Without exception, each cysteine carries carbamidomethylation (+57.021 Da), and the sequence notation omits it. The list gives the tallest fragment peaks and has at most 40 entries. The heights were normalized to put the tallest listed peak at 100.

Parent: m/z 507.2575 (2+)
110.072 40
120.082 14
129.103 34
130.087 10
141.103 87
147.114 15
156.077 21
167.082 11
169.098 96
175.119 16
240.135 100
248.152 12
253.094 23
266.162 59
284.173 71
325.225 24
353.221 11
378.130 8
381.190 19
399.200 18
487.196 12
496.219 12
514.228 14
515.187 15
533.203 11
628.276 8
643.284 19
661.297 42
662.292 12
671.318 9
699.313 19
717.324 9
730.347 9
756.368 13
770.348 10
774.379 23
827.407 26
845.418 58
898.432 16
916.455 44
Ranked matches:
1. PAALFDDHK - confident, 99%
PTMs: none
Elemental formula: C46H68N12O14
Error: +2.6 ppm
Bond coverage: 8 of 8
From protein: Protein-arginine deiminase type-3 (PADI3, Q9ULW8)
Precursor neutral mass: 1012.500 Da
Residues whose order the peaks leave open: none
Annotated peaks: b3 = 240.135; b2 = 169.098; a2 = 141.103; y2 = 284.173; y2-H2O = 266.162; y7 = 845.418; y8 = 916.455; y5 = 661.297; Imm-H = 110.072; y1-H2O = 129.103; y7-H2O = 827.407; a4 = 325.225; y6 = 774.379; int DH = 253.094; y3-H2O = 381.190; y5-H2O = 643.284; y3 = 399.200; int FDDH = 515.187; y1 = 147.114; Imm-F = 120.082; y4 = 514.228; y6-H2O = 756.368; y4-H2O = 496.219; b4 = 353.221; y1-NH3 = 130.087; b7 = 730.347; int FDD = 378.130

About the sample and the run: Sample organism: Homo sapiens. Acquired with HCD fragmentation.